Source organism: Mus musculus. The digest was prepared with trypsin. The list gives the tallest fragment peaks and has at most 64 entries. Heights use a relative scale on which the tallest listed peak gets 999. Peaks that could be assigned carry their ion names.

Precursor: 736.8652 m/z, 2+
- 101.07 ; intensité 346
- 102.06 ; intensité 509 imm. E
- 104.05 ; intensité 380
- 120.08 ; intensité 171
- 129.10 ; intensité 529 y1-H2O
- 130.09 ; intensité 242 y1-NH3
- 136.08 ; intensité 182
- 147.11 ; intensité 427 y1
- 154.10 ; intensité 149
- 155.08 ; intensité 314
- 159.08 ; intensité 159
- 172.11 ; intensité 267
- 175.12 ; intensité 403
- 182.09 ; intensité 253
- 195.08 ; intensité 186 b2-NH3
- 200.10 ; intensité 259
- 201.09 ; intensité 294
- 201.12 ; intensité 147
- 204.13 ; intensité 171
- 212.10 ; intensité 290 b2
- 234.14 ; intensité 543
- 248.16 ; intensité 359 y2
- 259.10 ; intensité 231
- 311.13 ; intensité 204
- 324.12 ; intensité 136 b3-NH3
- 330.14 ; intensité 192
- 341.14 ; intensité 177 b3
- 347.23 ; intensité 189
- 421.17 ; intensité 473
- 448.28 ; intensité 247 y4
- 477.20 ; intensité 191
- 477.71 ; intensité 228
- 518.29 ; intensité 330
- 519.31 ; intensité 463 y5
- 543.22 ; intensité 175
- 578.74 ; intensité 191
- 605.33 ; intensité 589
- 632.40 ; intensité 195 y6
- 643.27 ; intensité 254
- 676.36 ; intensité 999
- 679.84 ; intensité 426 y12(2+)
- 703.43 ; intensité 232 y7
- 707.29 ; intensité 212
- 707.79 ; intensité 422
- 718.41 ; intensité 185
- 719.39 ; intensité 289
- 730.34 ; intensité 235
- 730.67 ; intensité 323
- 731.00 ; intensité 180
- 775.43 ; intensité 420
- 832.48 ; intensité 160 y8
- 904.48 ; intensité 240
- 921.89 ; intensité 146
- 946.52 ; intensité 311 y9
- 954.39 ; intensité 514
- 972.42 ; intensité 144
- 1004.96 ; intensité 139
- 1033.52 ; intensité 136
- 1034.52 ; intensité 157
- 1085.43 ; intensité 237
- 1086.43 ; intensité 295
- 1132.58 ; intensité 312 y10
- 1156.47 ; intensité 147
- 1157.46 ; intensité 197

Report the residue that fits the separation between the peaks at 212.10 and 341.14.
Difference 129.04, in line with glutamate (E) (residue mass 129.04).

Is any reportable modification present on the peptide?
Yes, as follows: carbamidomethylation on E4.

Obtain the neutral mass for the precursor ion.
1471.716 Da, obtained as 2 × (m/z − 1.00728).

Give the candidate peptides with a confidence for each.
NPEE(cam)NEAIASITK
Confidence in the match: 90%

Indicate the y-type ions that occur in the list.
y1, y2, y4, y5, y6, y7, y8, y9, y10 and y12.

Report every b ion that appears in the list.
b2 and b3.